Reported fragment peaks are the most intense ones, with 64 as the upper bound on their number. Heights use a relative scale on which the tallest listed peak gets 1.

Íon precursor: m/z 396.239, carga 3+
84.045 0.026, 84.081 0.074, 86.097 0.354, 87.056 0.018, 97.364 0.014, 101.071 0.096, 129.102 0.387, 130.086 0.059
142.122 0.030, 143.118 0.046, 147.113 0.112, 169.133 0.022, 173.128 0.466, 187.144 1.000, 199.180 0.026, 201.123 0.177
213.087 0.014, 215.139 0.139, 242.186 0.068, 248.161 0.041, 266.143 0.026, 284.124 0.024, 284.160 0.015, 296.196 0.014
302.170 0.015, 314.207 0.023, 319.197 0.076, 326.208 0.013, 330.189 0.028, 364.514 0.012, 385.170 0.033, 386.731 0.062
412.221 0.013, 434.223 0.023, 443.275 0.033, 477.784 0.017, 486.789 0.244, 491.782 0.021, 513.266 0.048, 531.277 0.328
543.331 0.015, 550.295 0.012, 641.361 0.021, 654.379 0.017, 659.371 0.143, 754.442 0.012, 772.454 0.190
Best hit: TLSIIKPDATK (0.99)
Matched intensity: 92%
Backbone bonds with an ion: 10 of 10
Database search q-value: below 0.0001
Protein: Nucleoside diphosphate kinase (ndk, A1B2U9)
Observed mass: 1185.695 Da
Residues whose order the peaks leave open: none
Fragment matches: imm(K-17) 84.081; imm(L/I) 86.097; y1-18 129.102; y1-17 130.086; y1 147.113; int LS-28 173.128; a2 187.144; int LS 201.123; int PD 213.087; b2 215.139; int IK 242.186; y2 248.161; y5^2+ 266.143; int PDA 284.124; b3-18 284.160; int LSI-18 296.196; b3 302.170; int LSI 314.207; y3 319.197; y6^2+ 330.189; int PDAT 385.170; y7^2+ 386.731; int KPDA 412.221; y4 434.223; y8^2+ 443.275; y9-18^2+ 477.784; y9^2+ 486.789; y5-18 513.266; y5 531.277; y10^2+ 543.331; y6-18 641.361; y6 659.371; y7-18 754.442; y7 772.454

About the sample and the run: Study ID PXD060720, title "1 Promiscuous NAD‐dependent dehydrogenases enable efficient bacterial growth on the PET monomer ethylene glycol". Organism of origin: Paracoccus denitrificans SD1. The digest was prepared with trypsin. The instrument was Orbitrap Exploris 480, and the fragmentation method was HCD.